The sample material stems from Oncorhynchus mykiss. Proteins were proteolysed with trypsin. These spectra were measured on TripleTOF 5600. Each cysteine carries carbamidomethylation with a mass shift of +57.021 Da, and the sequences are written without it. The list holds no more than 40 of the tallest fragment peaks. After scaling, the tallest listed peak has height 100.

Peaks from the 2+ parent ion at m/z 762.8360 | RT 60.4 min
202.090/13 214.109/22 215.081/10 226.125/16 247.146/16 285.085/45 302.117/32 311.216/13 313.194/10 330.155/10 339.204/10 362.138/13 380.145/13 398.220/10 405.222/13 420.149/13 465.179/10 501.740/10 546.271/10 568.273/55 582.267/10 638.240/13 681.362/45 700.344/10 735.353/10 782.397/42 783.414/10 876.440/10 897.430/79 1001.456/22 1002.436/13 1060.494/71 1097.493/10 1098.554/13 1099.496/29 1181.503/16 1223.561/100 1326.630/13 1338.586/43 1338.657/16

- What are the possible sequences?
  - WDYYDTIYTER: 99%

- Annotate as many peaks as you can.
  [(302.12, "b2"), (362.14, "int(YDT-H2O)"), (380.15, "int(YDT)"), (465.18, "b3"), (568.27, "y4"), (681.36, "y5"), (782.40, "y6"), (897.43, "y7"), (1060.49, "y8"), (1223.56, "y9"), (1338.59, "y10")]